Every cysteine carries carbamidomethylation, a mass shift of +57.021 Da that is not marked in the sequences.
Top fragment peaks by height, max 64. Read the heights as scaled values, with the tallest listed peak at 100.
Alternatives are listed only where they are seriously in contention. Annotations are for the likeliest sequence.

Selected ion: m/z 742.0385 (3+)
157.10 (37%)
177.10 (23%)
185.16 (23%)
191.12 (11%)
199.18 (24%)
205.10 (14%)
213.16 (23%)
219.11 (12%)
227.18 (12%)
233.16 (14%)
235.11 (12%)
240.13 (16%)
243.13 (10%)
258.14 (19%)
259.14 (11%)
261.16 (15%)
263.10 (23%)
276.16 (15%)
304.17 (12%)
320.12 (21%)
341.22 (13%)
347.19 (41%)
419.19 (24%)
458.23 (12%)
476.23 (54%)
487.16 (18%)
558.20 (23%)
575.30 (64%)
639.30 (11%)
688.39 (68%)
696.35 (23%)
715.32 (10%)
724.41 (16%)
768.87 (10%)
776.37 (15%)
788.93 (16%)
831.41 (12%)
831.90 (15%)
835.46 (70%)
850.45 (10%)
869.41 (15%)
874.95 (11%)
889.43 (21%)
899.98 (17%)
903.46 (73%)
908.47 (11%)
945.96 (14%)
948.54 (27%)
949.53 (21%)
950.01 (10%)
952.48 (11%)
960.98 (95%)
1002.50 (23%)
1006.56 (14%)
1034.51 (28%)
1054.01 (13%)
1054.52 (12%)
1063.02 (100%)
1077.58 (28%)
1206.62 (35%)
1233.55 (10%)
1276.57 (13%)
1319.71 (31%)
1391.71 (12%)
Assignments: [(276.16, "y2 +EK"), (347.19, "y3 +A"), (476.23, "y4 +E"), (575.30, "y5 +V"), (688.39, "y6 +L"), (835.46, "y7 +F"), (948.54, "y8 +L"), (1077.58, "y9 +E"), (1206.62, "y10 +E"), (1319.71, "y11 +L"), (724.41, "y12(2+) +K"), (788.93, "y13(2+) +E"), (903.46, "y16(2+) +GGD"), (960.98, "y17(2+) +N[Deamidated]"), (1034.51, "y18(2+) +F"), (1063.02, "y19(2+) +G"), (157.10, "b2 +VG"), (304.17, "b3 +F"), (419.19, "b4 +N[Deamidated]"), (1276.57, "b12"), (768.87, "b14(2+) +LF"), (874.95, "b16(2+) +LV"), (258.14, "y2-18"), (458.23, "y4-18"), (1054.01, "y19-18(2+)"), (177.10, "internal GF-28"), (185.16, "internal LV-28"), (205.10, "internal GF"), (213.16, "internal LV"), (233.16, "internal LF-28"), (235.11, "internal FN[Deamidated]-28"), (243.13, "internal LE"), (261.16, "internal LF"), (263.10, "internal FN[Deamidated]"), (320.12, "internal GFN[Deamidated]")]
Rank 1: VGFN[Deamidated]GGDEKLEELFLVEAEK
Assignment confidence: 0.99
Close rivals: nothing close
Modifications: deamidation on N4 | Chemical formula: C100H154N22O35 | Mass error: -0.5 ppm | Explained intensity: 72% | Bond coverage: 16 of 19 | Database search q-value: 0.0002 | Residues the ladder does not order: G5-D7, E19-K20

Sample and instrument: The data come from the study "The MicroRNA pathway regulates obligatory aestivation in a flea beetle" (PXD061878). The sample material stems from Psylliodes chrysocephalus. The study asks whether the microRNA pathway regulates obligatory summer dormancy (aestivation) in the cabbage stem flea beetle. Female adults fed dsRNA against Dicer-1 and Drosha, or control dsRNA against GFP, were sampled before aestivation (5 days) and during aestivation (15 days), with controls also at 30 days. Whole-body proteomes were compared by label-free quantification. The sample: material: whole body, adult females (pool of 4). The digestion used trypsin. Recorded with HCD fragmentation (instrument: Q Exactive).